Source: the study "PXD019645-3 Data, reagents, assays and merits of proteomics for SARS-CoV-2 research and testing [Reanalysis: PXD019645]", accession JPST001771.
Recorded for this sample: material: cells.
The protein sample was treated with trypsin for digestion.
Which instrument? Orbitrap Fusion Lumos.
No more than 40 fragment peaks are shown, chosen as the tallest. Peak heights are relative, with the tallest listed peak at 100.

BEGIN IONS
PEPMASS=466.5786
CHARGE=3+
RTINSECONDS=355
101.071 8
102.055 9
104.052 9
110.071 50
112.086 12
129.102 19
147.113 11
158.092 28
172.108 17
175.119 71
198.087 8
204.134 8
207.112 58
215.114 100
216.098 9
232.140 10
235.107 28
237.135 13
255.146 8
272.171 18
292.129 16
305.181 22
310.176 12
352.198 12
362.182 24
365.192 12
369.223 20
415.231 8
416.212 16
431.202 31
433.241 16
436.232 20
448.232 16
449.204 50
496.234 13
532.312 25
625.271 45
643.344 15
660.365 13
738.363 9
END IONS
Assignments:
147.11  y1 +K
204.13  y2 +G
305.18  y3 +T
433.24  y4 +Q
532.31  y5 +V
660.37  y6 +Q
237.14  b2 +VH
365.19  b4 +GA
496.23  b5 +M
625.27  b6 +E
738.36  b7 +L
129.10  y1-H2O
415.23  y4-H2O
416.21  y4-NH3
643.34  y6-NH3
101.07  imm Q
102.06  imm E
104.05  imm M
110.07  imm H
Top candidate: VHGAMELQVQTGK (high, 99%)
Modifications: none; Monoisotopic mass: 1396.7133 Da; Backbone bonds with an ion: 10 of 12; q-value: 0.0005; Stretches of unproven order: V1-H2, G3-A4